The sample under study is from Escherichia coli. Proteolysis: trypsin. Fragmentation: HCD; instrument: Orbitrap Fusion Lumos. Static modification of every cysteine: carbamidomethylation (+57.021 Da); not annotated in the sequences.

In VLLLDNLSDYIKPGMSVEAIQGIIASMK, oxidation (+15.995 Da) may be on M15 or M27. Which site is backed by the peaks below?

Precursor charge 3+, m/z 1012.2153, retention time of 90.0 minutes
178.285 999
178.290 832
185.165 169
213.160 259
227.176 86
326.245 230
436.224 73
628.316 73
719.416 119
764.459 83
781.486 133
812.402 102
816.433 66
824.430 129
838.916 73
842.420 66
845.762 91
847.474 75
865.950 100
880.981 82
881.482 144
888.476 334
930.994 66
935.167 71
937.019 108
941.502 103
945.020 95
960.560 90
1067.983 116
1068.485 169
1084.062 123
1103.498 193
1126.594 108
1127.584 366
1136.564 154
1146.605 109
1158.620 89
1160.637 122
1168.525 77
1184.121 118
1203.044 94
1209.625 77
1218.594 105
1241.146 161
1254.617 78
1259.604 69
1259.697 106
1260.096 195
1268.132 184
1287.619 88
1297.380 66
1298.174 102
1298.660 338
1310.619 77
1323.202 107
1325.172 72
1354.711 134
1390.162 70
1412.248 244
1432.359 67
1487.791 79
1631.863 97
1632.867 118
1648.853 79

y7 at 719.416, y9 at 960.560 and y11 at 1160.637 can be matched with the modification on M15, but not with it on M27. The peptide is VLLLDNLSDYIKPGM[Oxidation]SVEAIQGIIASMK; the site is M15.

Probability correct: 98%
Fragment annotation: 185.165 = a2; 213.160 = b2; 326.245 = b3; 436.224 = y4; 719.416 = y7; 764.459 = b7-NH3; 781.486 = b7; 824.430 = y16++; 847.474 = y8; 888.476 = b16++; 941.502 = y26+++; 945.020 = y18++; 960.560 = y9; 1084.062 = y20++; 1127.584 = y21++; 1146.605 = b10; 1158.620 = b21++; 1160.637 = y11; 1184.121 = y22++; 1241.146 = y23++; 1259.697 = b11; 1298.660 = y24++